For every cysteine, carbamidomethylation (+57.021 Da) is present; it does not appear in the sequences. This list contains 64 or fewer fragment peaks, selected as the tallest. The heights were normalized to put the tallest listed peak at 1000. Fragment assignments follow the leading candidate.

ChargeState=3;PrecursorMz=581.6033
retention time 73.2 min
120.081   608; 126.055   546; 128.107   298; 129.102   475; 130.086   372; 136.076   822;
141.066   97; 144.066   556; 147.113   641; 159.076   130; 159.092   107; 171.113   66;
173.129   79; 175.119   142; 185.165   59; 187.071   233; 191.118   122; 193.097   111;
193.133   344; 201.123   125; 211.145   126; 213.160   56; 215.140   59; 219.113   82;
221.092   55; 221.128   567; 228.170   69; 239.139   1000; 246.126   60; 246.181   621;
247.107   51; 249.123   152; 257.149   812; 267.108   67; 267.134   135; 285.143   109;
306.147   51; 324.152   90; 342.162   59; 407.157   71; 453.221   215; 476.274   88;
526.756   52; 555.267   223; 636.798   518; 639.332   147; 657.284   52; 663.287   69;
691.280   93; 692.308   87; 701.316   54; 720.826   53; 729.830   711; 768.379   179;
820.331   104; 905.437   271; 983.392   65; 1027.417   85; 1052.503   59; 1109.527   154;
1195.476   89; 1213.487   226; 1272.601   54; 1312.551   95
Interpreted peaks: 120.081 (imm. F), 129.102 (y1-H2O), 130.086 (y1-NH3), 136.076 (imm. Y), 144.066 (a1), 147.113 (y1), 159.076 (int. GE-CO), 171.113 (int. LG), 187.071 (int. GE), 193.097 (int. YG-CO), 221.092 (int. YG), 228.170 (y2-H2O), 246.181 (y2), 257.149 (a2), 267.108 (int. HE), 267.134 (b2-H2O), 285.143 (b2), 324.152 (b3-H2O), 342.162 (b3), 407.157 (int. GEYG), 453.221 (y7^2+), 476.274 (y4), 526.756 (y8^2+), 555.267 (y9^2+), 636.798 (y10^2+), 639.332 (y5), 692.308 (y11-H2O^2+), 701.316 (y11^2+), 720.826 (y12-H2O^2+), 729.830 (y12^2+), 768.379 (y6), 905.437 (y7), 1052.503 (y8), 1109.527 (y9), 1272.601 (y10)
Suggested sequence: [Acetyl]-ELGEYGFHEYTEVK, 60%
Neutral mass: 1741.788 Da

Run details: Sample species: Homo sapiens. Protein cleavage by trypsin. Fragment spectra were generated by HCD and measured on Q Exactive Plus.